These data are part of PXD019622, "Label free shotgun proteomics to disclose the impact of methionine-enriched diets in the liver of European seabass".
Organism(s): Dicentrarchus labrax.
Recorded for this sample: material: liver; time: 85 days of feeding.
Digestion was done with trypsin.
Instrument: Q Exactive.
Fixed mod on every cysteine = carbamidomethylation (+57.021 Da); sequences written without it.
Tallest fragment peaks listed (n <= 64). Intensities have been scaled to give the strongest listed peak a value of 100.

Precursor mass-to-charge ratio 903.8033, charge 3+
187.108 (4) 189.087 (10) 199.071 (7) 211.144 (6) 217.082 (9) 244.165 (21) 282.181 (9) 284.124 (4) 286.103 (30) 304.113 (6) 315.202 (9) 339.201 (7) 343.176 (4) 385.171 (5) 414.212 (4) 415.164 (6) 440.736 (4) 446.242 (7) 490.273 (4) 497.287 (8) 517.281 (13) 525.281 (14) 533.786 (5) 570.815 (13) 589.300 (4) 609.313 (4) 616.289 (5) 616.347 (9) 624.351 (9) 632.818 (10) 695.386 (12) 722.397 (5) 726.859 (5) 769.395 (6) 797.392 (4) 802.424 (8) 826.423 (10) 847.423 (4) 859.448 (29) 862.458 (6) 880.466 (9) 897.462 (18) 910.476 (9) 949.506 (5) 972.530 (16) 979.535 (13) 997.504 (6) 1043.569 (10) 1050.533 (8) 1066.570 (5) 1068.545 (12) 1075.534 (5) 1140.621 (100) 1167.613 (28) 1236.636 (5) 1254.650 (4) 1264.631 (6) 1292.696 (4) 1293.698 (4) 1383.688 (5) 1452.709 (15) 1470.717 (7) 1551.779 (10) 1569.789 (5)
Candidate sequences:
  TSPLFNHLSAVSESVPALGWVAMAPK, probability 99%
PTMs: none
Elemental formula: C124H193N31O35S
Error: -4.3 ppm
Intensity explained: 76%
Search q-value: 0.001
Source protein: C-CAP/cofactor C-like domain-containing protein (cap1, A0A8C4HAL0)
Location: 124-149
Protein's organism: Dicentrarchus labrax
Precursor neutral mass: 2708.388 Da
Order not shown by the fragments: T1-S2, P3-H7, P25-K26
Marked peaks: 1140.621: y11 | 286.103: int. SES-H2O | 859.448: y8 | 1167.613: b11 | 244.165: y2 | 972.530: y9 | 1452.709: b14-H2O | 525.281: int. PALGW | 517.281: y5 | 570.815: y11 2+ | 1068.545: b10 | 189.087: b2 | 1043.569: y10 | 1551.779: b15-H2O | 315.202: y3 | 910.476: b8 | 616.347: y6 | 217.082: int. SE | 624.351: int. PALGWV | 282.181: int. PAL | 802.424: y7 | 1050.533: b10-H2O | 199.071: int. SE-H2O | 446.242: y4 | 339.201: int. PALG | 1470.717: b14 | 211.144: int. PL | 304.113: int. SES | 997.504: b9 | 769.395: a7 | 726.859: b14-H2O 2+ | 722.397: int. PLFNHL | 1569.789: b15 | 1236.636: b12-H2O | 1383.688: b13 | 1254.650: b12 | 609.313: int. PLFNH | 187.108: int. VS | 414.212: int. GWVA | 797.392: b7 | 343.176: int. GWV